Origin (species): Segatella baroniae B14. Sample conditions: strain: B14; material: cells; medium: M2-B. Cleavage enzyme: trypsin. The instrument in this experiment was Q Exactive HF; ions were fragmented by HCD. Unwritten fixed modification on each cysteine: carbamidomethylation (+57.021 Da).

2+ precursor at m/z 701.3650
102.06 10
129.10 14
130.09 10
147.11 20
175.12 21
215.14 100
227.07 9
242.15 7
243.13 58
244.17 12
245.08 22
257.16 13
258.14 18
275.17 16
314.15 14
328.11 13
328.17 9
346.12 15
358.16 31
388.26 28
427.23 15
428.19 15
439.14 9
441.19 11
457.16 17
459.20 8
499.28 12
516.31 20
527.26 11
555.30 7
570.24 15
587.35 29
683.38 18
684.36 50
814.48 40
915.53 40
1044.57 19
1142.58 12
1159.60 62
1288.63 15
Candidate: IEDETINAQLQK - 99%
Monoisotopic mass: 1400.7147 Da
Error: +0.5 ppm
Share of listed intensity explained: 78%
Bond coverage: 10 of 11
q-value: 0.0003
Protein: Methionine--tRNA ligase (metG, D8DXF8)
Location: 548-559
Stretches of unproven order: I6-N7
Fragment assignments:
102.06 10 imm(E)
129.10 14 y1-H2O
130.09 10 y1-NH3
147.11 20 y1
175.12 21 n/a
215.14 100 a2
227.07 9 int(ED-H2O)
242.15 7 int(QL)
243.13 58 b2
244.17 12 n/a
245.08 22 int(ED)
257.16 13 y2-H2O
258.14 18 y2-NH3
275.17 16 y2
314.15 14 int(NAQ)
328.11 13 int(DET-H2O)
328.17 9 n/a
346.12 15 int(DET)
358.16 31 b3
388.26 28 y3
427.23 15 int(INAQ)
428.19 15 n/a
439.14 9 n/a
441.19 11 n/a
457.16 17 n/a
459.20 8 n/a
499.28 12 y4-NH3
516.31 20 y4
527.26 11 n/a
555.30 7 n/a
570.24 15 b5-H2O
587.35 29 y5
683.38 18 n/a
684.36 50 n/a
814.48 40 y7
915.53 40 y8
1044.57 19 y9
1142.58 12 y10-NH3
1159.60 62 y10
1288.63 15 y11